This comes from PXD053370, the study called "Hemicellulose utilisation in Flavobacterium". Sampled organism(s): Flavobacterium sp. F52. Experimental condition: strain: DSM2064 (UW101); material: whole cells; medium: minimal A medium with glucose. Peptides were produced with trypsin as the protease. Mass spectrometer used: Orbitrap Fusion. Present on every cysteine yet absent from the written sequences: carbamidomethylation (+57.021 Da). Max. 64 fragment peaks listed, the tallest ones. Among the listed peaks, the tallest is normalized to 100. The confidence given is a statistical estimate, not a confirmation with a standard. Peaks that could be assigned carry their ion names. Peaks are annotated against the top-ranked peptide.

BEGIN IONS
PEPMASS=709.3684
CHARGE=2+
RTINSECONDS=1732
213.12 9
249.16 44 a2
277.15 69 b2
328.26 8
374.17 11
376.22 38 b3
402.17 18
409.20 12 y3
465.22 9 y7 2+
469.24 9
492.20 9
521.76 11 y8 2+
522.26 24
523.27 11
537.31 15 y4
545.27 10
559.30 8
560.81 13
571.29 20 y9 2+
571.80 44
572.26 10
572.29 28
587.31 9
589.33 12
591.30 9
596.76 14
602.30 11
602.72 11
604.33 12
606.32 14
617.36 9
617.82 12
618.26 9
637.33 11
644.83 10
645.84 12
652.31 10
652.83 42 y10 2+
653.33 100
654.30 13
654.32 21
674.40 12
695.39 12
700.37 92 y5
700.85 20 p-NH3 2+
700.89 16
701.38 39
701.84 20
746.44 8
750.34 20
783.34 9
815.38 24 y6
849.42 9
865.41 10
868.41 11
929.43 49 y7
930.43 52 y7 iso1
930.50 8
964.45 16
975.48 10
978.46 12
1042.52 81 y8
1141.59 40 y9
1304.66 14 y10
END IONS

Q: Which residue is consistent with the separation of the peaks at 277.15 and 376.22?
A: Gap: 99.07 | Match: valine (V) | Residue mass: 99.07

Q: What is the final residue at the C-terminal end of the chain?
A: Lysine, i.e. K.

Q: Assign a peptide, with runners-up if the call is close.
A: IYVINDYKDFK
Match confidence: near certain, 99%

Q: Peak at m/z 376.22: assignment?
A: Ion b3 is the peak at m/z 376.22: the first 3 residues (IYV), charge 1+.

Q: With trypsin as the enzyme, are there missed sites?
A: The missed-cleavage count is 1, with no cut after K8.